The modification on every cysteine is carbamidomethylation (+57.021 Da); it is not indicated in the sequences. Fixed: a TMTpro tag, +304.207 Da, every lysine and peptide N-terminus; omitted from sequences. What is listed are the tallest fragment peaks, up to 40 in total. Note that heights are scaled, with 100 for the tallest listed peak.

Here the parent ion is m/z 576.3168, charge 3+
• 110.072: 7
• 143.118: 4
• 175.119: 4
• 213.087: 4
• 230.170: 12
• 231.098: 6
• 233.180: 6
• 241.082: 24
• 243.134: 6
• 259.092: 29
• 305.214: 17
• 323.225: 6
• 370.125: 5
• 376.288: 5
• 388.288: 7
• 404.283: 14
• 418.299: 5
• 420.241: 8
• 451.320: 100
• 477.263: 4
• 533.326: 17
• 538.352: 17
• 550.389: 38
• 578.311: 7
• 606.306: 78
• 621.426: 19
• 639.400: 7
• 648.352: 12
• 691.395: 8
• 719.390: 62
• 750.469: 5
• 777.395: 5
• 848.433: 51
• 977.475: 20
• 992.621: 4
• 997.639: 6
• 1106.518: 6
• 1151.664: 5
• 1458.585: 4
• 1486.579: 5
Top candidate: N(+0.98)GEIEEEAVK (firm, 99%)
Modified residues: deamidation on N1 | Calculated mass: 1725.9282 Da | Error: +0.2 ppm | Backbone bonds with an ion: 9 of 9 | Source protein: ATP-dependent 6-phosphofructokinase (PFKP, A0A9F2PLJ8) | Measured neutral mass: 1725.929 Da | Order not fixed by the main ion series: none
What each peak is: 451.320: y1, 606.306: b3, 719.390: b4, 848.433: b5, 550.389: y2, 259.092: internal EE, 241.082: internal EE-H2O, 977.475: b6, 621.426: y3, 305.214: cleaved tag, 420.241: b1, 691.395: a4, 578.311: a3, 243.134: internal EI, 231.098: internal EE-CO, 1106.518: b7, 750.469: y4, 477.263: b2

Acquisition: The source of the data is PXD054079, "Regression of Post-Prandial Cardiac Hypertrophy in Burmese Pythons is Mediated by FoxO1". Species sampled: Python bivittatus. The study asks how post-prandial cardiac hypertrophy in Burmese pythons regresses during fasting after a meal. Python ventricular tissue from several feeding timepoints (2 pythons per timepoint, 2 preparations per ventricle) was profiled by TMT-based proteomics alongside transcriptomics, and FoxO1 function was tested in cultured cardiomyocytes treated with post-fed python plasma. Sample conditions: material: heart ventricle tissue; mixed: pooled feeding timepoints (TMT multiplex). Digestion enzyme: trypsin. Mass spectrometer: Q Exactive HF-X. Where isotope peaks gave a fragment's charge, it was converted to its singly charged m/z.